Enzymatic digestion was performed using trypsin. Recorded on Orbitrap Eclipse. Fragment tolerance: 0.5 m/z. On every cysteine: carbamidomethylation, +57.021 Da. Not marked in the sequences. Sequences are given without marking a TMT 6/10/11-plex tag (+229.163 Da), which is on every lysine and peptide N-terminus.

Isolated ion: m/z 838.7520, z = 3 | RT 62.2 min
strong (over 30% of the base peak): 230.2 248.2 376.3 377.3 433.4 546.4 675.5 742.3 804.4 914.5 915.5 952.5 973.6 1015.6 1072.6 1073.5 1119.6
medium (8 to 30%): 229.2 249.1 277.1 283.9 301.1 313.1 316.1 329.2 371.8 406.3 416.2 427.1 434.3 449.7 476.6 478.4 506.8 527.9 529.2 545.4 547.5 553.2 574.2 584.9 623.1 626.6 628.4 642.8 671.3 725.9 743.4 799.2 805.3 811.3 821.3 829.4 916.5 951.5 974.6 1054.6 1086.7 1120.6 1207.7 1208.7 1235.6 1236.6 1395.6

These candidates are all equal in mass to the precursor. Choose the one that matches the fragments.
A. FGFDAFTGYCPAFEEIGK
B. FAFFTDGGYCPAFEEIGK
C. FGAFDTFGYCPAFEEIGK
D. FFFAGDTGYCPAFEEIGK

Answer: D
Matches among the b and y ions: 15 for A, 14 for B, 14 for C and 17 for D.

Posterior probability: 0.99
Ions assigned:
- y2, 433.4
- b8, 1072.6
- y3, 546.4
- y1, 376.3
- y4, 675.5
- b8 13C, 1073.5
- y5, 804.4
- b6, 914.5
- y8, 1119.6
- b4, 742.3
- b7, 1015.6
- b3, 671.3
- y2 13C, 434.3
- y3 13C, 547.5
- b9, 1235.6
- b10, 1395.6
- y6, 951.5
- b4 13C, 743.4
- y5 13C, 805.3
- b8-H2O, 1054.6
- y8 13C, 1120.6
- y6++, 476.6
- b9 13C, 1236.6